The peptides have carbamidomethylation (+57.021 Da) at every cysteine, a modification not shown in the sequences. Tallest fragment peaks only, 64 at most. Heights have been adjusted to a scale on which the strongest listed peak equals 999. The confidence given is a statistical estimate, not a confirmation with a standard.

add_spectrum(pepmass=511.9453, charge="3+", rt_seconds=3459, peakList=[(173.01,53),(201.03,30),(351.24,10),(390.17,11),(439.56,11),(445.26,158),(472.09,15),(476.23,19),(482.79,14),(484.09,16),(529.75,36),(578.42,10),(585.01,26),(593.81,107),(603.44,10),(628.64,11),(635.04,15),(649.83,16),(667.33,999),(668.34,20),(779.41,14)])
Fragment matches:
- a2, 173.01
- b2, 201.03
- y10+++, 445.26
- y8++, 529.75
- y9-H2O++, 585.01
- y9++, 593.81
- y10++, 667.33
Top candidate: SLFQDLELK[Formyl]KER
Confidence: doubtful, 25%
Lower-ranked matches: SLFQDLELKK[Formyl]ER (doubtful, 15%)
Neutral mass: 1532.814 Da

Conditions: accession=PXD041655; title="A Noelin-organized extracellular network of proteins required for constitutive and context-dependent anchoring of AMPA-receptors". Organisms in this study: Mus musculus and Rattus norvegicus. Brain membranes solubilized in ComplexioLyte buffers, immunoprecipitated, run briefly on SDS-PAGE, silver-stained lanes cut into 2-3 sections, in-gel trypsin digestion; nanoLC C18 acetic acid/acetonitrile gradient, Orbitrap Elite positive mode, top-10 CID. Recorded for this sample: method: Orbitrap Elite, nanoLC-MS/MS, CID top-10, positive; genotype: Noelin-1/2/3 triple knockout; treatment: affinity purification with anti-GluA1-4 antibody mix. Proteins were digested with trypsin. Peptides were fragmented with CID. Expect fragment mass errors of up to 0.5 m/z.